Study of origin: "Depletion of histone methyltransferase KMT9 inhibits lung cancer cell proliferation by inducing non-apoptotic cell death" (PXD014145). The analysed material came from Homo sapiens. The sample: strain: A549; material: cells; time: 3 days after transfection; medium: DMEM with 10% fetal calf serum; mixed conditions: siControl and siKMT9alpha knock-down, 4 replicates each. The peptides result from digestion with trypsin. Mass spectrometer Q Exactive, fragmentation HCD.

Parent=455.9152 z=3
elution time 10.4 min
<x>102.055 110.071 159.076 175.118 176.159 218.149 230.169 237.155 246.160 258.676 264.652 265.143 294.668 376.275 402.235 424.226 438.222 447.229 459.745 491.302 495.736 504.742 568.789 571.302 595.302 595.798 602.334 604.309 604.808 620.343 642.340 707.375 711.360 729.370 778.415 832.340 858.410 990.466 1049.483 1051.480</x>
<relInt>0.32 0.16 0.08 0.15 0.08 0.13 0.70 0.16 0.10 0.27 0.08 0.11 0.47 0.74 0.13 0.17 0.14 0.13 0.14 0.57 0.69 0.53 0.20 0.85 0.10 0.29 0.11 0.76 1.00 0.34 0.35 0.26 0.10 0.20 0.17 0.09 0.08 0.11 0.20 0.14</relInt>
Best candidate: (tmt)-SRDASEDK(tmt), 99%
PTMs: a TMT 6/10/11-plex tag on the N-terminus and a TMT 6/10/11-plex tag on K8
Theoretical neutral mass: 1364.7302 Da
Precursor error: -4.7 ppm
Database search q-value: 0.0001
Protein match: Nuclear cap-binding protein subunit 3 (NCBP3, Q53F19)
Protein positions: 189-196
Organism: Homo sapiens
Order not fixed by the main ion series: S1-R2
Annotated peaks: 376.275 y1, 491.302 y2, 620.343 y3, 707.375 y4, 778.415 y5, 237.155 b2^2, 294.668 b3^2, 438.222 b6^2, 990.466 b7, 495.736 b7^2, 602.334 y3-H2O, 571.302 b3-NH3, 642.340 b4-NH3, 729.370 b5-NH3, 858.410 b6-NH3, 159.076 int(AS), 102.055 immonium E, 230.169 intact tag